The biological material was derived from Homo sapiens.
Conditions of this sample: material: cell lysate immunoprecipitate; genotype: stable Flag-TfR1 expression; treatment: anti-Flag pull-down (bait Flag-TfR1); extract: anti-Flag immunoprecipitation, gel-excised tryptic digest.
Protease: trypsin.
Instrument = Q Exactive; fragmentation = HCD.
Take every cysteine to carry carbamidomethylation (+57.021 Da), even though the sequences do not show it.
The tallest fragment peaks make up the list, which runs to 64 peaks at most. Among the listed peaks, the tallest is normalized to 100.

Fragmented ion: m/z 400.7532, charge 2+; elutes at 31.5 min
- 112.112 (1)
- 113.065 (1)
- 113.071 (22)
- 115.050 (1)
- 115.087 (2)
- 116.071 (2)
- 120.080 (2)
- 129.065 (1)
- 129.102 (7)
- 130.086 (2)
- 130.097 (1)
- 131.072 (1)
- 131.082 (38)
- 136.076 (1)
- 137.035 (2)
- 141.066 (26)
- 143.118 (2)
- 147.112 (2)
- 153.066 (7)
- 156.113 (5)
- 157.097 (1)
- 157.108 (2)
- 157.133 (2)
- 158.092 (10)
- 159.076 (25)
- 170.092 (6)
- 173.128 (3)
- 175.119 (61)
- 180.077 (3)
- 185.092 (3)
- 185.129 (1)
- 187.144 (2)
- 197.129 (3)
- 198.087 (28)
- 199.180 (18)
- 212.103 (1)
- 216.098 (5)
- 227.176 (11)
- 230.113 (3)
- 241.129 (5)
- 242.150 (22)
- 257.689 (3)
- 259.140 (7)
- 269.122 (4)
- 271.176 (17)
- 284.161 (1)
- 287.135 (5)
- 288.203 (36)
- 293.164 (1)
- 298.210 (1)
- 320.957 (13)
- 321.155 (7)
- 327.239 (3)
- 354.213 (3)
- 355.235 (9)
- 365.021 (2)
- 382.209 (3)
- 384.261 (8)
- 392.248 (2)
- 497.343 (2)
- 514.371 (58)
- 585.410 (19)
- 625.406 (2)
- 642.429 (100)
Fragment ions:
ion	m/z
y1	175.119
y2	288.203
y4	514.371
y4++	257.689
y5	585.410
y6	642.429
b2	159.076
b3	216.098
b4	287.135
y1-H2O	157.108
y1-NH3	158.092
y2-NH3	271.176
y3-NH3	384.261
y4-NH3	497.343
y6-NH3	625.406
b2-H2O	141.066
b3-H2O	198.087
b4-H2O	269.122
b5-H2O	382.209
a2	131.082
a4	259.140
GA internal	129.065
AL-CO internal	157.133
AL internal	185.129
LL-CO internal	199.180
TGA-H2O internal	212.103
LL internal	227.176
TGA internal	230.113
GAL internal	242.150
ALL internal	298.210
GALL internal	355.235
Top candidate: GTGALLLR - 99%
Explained intensity: 81%
Measured neutral mass: 799.492 Da
Order not fixed by the main ion series: G1-T2